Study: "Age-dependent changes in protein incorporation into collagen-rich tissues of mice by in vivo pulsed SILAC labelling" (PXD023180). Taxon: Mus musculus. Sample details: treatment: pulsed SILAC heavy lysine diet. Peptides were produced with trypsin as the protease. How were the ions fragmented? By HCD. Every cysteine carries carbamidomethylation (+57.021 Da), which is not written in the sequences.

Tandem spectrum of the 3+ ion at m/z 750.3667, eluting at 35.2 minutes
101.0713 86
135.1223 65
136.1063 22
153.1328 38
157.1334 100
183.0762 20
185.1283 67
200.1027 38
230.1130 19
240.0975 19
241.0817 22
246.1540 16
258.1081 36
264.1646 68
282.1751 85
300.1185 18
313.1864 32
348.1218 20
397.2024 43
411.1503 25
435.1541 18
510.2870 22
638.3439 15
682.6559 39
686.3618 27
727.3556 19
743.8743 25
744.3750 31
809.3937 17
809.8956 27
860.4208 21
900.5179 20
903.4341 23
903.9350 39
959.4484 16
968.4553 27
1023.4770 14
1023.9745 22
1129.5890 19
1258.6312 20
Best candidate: LAQESTM[Oxidation]DVENDK[Label:13C(6)]QQLDEK[Label:13C(6)], 90%
Molecular formula: C78[13C]12H149N25O39S
Calculated mass: 2248.0568 Da
Precursor error: +9.5 ppm
Matched intensity: 64%
Source protein: Myosin-1 (Myh1, Q5SX40)
Residues: 1068-1086
Species: Mus musculus
Precursor neutral mass: 2248.078 Da
Peak identities:
- 153.1328: y1
- 282.1751: y2
- 397.2024: y3
- 510.2870: y4
- 638.3439: y5
- 900.5179: y7
- 1129.5890: y9
- 1258.6312: y10
- 185.1283: b2
- 313.1864: b3
- 135.1223: y1-H2O
- 136.1063: y1-NH3
- 264.1646: y2-H2O
- 1023.9745: y17-H2O 2+
- 157.1334: a2
- 200.1027: int(AQ)
- 230.1130: int(QE-CO)
- 240.0975: int(QE-H2O)
- 258.1081: int(QE)
- 101.0713: Q immonium